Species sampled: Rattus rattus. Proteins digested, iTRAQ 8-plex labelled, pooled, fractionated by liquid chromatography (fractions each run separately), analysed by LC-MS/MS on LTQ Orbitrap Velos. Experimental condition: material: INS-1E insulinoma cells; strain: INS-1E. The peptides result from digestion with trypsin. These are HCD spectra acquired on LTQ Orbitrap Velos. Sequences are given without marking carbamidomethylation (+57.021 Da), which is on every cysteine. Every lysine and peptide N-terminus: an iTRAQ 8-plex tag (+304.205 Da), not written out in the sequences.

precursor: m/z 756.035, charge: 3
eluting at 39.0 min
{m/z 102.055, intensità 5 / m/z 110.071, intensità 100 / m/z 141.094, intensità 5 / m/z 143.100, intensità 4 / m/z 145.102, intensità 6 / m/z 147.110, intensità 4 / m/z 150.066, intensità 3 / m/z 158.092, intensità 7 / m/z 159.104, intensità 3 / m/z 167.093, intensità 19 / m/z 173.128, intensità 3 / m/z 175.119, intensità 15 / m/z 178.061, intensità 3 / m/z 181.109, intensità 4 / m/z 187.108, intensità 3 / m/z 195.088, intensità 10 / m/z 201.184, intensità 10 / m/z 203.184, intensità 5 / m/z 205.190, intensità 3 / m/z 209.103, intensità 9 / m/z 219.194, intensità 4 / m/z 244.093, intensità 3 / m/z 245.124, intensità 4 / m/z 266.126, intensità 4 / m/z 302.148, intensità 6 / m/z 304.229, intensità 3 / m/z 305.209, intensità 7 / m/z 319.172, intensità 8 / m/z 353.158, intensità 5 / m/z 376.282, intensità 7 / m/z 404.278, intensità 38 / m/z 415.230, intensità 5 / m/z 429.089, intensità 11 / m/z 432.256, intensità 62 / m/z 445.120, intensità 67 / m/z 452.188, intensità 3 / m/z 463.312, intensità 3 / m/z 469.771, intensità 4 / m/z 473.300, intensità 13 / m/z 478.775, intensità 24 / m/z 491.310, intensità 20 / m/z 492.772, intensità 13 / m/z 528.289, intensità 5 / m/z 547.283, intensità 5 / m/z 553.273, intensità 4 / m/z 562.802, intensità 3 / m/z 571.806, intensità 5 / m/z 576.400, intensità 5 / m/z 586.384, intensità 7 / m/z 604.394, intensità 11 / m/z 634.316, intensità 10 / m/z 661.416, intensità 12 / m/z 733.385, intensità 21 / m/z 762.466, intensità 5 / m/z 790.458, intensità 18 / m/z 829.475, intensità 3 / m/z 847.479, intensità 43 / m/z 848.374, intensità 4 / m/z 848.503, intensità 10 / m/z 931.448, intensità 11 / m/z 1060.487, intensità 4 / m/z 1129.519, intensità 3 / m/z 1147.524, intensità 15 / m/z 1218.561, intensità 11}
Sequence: VSIGEGHASEM(+15.99)DVSDLGSR
Match probability: 0.99
Could also be: none found
Modifications: oxidation on M11; Formula: C85[13C]7H152N27[15N]O36S; Calculated mass: 2265.0850 Da; Cleavages seen: 15 of 18; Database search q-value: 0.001; Neutral mass: 2265.083 Da; Residues the ladder does not order: E10-D12, G17-S18
Labelled peaks:
{m/z 102.055, intensità 5 "imm. E" / m/z 110.071, intensità 100 "imm. H" / m/z 141.094, intensità 5 "none" / m/z 143.100, intensità 4 "none" / m/z 145.102, intensità 6 "none" / m/z 147.110, intensità 4 "none" / m/z 150.066, intensità 3 "none" / m/z 158.092, intensità 7 "y1-NH3" / m/z 159.104, intensità 3 "none" / m/z 167.093, intensità 19 "GH-CO internal" / m/z 173.128, intensità 3 "none" / m/z 175.119, intensità 15 "y1" / m/z 178.061, intensità 3 "none" / m/z 181.109, intensità 4 "HA-CO internal" / m/z 187.108, intensità 3 "VS internal" / m/z 195.088, intensità 10 "GH internal" / m/z 201.184, intensità 10 "none" / m/z 203.184, intensità 5 "none" / m/z 205.190, intensità 3 "none" / m/z 209.103, intensità 9 "HA internal" / m/z 219.194, intensità 4 "none" / m/z 244.093, intensità 3 "GEG internal" / m/z 245.124, intensità 4 "y2-NH3" / m/z 266.126, intensità 4 "GHA internal" / m/z 302.148, intensità 6 "y3-NH3" / m/z 304.229, intensità 3 "none" / m/z 305.209, intensità 7 "cleaved tag" / m/z 319.172, intensità 8 "y3" / m/z 353.158, intensità 5 "GHAS internal" / m/z 376.282, intensità 7 "a1" / m/z 404.278, intensità 38 "b1" / m/z 415.230, intensità 5 "y4-NH3" / m/z 429.089, intensità 11 "none" / m/z 432.256, intensità 62 "y4" / m/z 445.120, intensità 67 "none" / m/z 452.188, intensità 3 "none" / m/z 463.312, intensità 3 "a2" / m/z 469.771, intensità 4 "none" / m/z 473.300, intensità 13 "b2-H2O" / m/z 478.775, intensità 24 "none" / m/z 491.310, intensità 20 "b2" / m/z 492.772, intensità 13 "b7^2" / m/z 528.289, intensità 5 "b8^2" / m/z 547.283, intensità 5 "y5" / m/z 553.273, intensità 4 "none" / m/z 562.802, intensità 3 "b9-H2O^2" / m/z 571.806, intensità 5 "b9^2" / m/z 576.400, intensità 5 "a3" / m/z 586.384, intensità 7 "b3-H2O" / m/z 604.394, intensità 11 "b3" / m/z 634.316, intensità 10 "y6" / m/z 661.416, intensità 12 "b4" / m/z 733.385, intensità 21 "y7" / m/z 762.466, intensità 5 "a5" / m/z 790.458, intensità 18 "b5" / m/z 829.475, intensità 3 "b6-H2O" / m/z 847.479, intensità 43 "b6" / m/z 848.374, intensità 4 "none" / m/z 848.503, intensità 10 "none" / m/z 931.448, intensità 11 "y9-CH4SO" / m/z 1060.487, intensità 4 "y10-CH4SO" / m/z 1129.519, intensità 3 "none" / m/z 1147.524, intensità 15 "y11-CH4SO" / m/z 1218.561, intensità 11 "y12-CH4SO"}